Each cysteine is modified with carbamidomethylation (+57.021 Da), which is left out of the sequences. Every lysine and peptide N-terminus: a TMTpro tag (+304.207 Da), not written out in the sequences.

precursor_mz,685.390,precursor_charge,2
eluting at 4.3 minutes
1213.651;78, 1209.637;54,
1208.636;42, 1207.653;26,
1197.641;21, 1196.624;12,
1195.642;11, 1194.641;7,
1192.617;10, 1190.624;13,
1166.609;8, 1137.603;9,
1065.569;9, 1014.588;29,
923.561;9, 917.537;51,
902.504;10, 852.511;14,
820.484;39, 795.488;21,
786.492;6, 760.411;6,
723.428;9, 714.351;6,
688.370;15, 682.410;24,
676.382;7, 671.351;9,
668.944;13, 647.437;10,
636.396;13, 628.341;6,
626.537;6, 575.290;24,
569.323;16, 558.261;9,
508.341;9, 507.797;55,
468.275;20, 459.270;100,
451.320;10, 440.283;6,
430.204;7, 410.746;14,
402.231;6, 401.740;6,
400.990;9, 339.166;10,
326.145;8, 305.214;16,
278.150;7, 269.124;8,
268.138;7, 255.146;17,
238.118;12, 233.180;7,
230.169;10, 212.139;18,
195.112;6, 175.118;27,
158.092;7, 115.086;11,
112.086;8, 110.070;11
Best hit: YTLIGASGQR
ID confidence: near certain
Modified residues: only the fixed ones
Formula: C54[13C]7H101N15[15N]2O18
Backbone bonds with an ion: 7 of 9
Protein match: Complement C3 (C3, P01024)
Organism: Homo sapiens
Precursor neutral mass: 1368.765 Da
Residues whose order the peaks leave open: S7-Q9
Annotation:
1213.651;78 = n/a, 1209.637;54 = n/a,
1208.636;42 = n/a, 1207.653;26 = n/a,
1197.641;21 = n/a, 1196.624;12 = n/a,
1195.642;11 = b9, 1194.641;7 = n/a,
1192.617;10 = n/a, 1190.624;13 = n/a,
1166.609;8 = n/a, 1137.603;9 = n/a,
1065.569;9 = n/a, 1014.588;29 = n/a,
923.561;9 = b6, 917.537;51 = n/a,
902.504;10 = y9, 852.511;14 = b5,
820.484;39 = n/a, 795.488;21 = b4,
786.492;6 = n/a, 760.411;6 = n/a,
723.428;9 = n/a, 714.351;6 = n/a,
688.370;15 = y7, 682.410;24 = b3,
676.382;7 = precursor-H2O++, 671.351;9 = y7-NH3,
668.944;13 = n/a, 647.437;10 = n/a,
636.396;13 = n/a, 628.341;6 = n/a,
626.537;6 = n/a, 575.290;24 = y6,
569.323;16 = b2, 558.261;9 = y6-NH3,
508.341;9 = n/a, 507.797;55 = n/a,
468.275;20 = b1, 459.270;100 = n/a,
451.320;10 = n/a, 440.283;6 = a1,
430.204;7 = y4-NH3, 410.746;14 = n/a,
402.231;6 = n/a, 401.740;6 = n/a,
400.990;9 = n/a, 339.166;10 = n/a,
326.145;8 = n/a, 305.214;16 = tag ion,
278.150;7 = n/a, 269.124;8 = n/a,
268.138;7 = n/a, 255.146;17 = n/a,
238.118;12 = n/a, 233.180;7 = n/a,
230.169;10 = n/a, 212.139;18 = n/a,
195.112;6 = n/a, 175.118;27 = y1,
158.092;7 = y1-NH3, 115.086;11 = n/a,
112.086;8 = imm. R-NH3, 110.070;11 = n/a

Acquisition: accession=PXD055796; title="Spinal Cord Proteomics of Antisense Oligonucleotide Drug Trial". The sample material stems from Homo sapiens. Sample details: run type: fraction series; material: spinal cord tissue; extract: high-pH reversed-phase peptide fraction; fraction: 05. Peptides were produced with trypsin as the protease. Instrument and fragmentation method: Orbitrap Astral, HCD.